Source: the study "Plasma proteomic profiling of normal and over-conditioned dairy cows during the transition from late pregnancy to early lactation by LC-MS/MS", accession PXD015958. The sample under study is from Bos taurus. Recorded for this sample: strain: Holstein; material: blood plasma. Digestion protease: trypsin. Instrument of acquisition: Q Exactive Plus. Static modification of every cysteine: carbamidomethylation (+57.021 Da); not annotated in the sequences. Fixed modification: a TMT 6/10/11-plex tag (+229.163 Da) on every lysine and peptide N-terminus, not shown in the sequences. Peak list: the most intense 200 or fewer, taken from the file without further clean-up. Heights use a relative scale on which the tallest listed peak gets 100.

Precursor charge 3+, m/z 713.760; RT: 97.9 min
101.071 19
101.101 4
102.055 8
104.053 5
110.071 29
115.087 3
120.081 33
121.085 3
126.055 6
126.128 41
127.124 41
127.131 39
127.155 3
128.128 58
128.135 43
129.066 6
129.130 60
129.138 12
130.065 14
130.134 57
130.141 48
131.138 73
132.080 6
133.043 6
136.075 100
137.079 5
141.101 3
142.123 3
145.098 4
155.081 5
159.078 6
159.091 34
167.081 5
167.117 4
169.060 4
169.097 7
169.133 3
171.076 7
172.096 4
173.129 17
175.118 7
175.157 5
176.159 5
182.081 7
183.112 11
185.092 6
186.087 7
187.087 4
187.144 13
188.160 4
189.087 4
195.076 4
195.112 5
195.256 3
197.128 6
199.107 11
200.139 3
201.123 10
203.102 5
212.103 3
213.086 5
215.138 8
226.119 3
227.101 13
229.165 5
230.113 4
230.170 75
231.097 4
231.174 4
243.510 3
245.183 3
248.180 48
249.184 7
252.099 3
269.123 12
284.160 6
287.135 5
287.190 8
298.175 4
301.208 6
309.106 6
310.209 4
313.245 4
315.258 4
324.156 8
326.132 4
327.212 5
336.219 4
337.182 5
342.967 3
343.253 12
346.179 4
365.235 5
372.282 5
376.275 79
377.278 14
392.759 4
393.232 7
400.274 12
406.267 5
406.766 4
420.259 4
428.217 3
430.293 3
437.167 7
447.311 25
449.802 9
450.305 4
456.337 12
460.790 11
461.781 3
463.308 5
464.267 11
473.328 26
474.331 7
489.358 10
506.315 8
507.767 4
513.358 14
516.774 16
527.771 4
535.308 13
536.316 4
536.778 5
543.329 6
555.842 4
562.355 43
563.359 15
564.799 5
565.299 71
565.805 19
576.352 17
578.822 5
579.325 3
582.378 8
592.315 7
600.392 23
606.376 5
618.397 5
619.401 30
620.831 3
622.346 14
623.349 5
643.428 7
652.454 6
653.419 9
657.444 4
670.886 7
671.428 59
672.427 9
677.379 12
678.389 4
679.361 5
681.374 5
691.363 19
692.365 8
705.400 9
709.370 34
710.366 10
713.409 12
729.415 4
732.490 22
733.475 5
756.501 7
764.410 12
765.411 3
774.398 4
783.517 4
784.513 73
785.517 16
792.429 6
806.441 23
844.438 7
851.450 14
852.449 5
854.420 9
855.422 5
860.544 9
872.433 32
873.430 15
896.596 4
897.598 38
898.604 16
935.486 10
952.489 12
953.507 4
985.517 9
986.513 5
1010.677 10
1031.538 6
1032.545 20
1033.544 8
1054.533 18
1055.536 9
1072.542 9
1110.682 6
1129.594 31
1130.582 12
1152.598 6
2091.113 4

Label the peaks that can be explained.
376.28 → y1
447.31 → y2
576.35 → y3
705.40 → y4
806.44 → y5
935.49 → y6
1032.55 → y7
516.77 → y7²⁺
1129.59 → y8
565.30 → y8²⁺
287.19 → b1
400.27 → b2
513.36 → b3
600.39 → b4
671.43 → b5
784.51 → b6
897.60 → b7
1010.68 → b8
430.29 → y2-NH3
507.77 → y7-H2O²⁺
582.38 → b4-H2O
653.42 → b5-H2O
372.28 → a2
643.43 → a5
324.16 → int PPE
102.06 → imm(E)
230.17 → intact tag
126.13 → reporter ion
127.12 → reporter ion
127.13 → reporter ion
128.13 → reporter ion
128.14 → reporter ion
129.13 → reporter ion
129.14 → reporter ion
130.13 → reporter ion
130.14 → reporter ion
131.14 → reporter ion
231.17 → intact tag iso1
377.28 → y1 iso1
565.81 → y8²⁺ iso1
672.43 → b5 iso1
785.52 → b6 iso1
898.60 → b7 iso1
1033.54 → y7 iso1

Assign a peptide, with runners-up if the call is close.
GIISALLLPPETEEAK - 99%
Likely also present: YAASSYLSLTSSDWK, charge 3, m/z 713.05; its peaks: b2 464.27, b3 535.31, y2 562.36, y3 677.38, b5 709.37, y4 764.41, b6 872.43, y6 952.49, b7 985.52, b8 1072.54